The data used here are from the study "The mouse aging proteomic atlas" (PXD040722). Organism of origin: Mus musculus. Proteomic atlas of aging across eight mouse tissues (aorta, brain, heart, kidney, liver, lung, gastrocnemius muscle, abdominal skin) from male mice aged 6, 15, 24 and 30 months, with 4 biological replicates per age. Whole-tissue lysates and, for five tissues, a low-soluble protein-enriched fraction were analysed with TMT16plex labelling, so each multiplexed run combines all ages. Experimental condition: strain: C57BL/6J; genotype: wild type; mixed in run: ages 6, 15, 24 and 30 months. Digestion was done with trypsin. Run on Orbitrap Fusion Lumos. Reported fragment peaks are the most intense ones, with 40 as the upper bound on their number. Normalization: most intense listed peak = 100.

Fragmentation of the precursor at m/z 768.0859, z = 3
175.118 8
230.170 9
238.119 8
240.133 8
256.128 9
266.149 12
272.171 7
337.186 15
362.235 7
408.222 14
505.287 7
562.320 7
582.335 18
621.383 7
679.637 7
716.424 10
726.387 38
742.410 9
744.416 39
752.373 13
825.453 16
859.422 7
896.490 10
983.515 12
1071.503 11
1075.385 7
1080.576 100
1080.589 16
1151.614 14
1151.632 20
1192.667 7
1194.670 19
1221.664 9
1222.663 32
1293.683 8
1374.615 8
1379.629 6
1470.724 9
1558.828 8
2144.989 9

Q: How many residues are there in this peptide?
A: It has 23 residues.

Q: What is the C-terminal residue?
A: R, that is, arginine.

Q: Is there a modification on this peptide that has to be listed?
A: Yes. Modification list: a TMTpro tag on the N-terminus and deamidation on Q5.

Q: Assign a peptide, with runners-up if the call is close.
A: (tmtpro)-APAAQ(deam)PPAAAAPSAVGSPAAAPR
Confidence in the match: fairly high
Close rivals: none in contention

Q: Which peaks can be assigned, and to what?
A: 175.118 [y1]; 272.171 [y2]; 582.335 [y6]; 726.387 [y8]; 825.453 [y9]; 896.490 [y10]; 983.515 [y11]; 1080.576 [y12]; 1151.614 [y13]; 1293.683 [y15]; 1558.828 [y18]; 744.416 [b5]; 1080.589 [b9]; 1151.632 [b10]; 1222.663 [b11]; 716.424 [a5]; 1194.670 [a11]; 238.119 [APS-H2O internal]; 240.133 [PAA internal]; 256.128 [APS internal]; 266.149 [PPA internal]; 337.186 [PPAA internal]; 408.222 [PPAAA internal]

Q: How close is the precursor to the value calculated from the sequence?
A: Taking 768.0873 as the calculated m/z, the error equals -1.9 ppm.

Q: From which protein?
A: Coiled-coil-helix-coiled-coil-helix domain-containing protein 2 (Chchd2, Q9D1L0), residues 29 to 51 (shared; other genes: 1).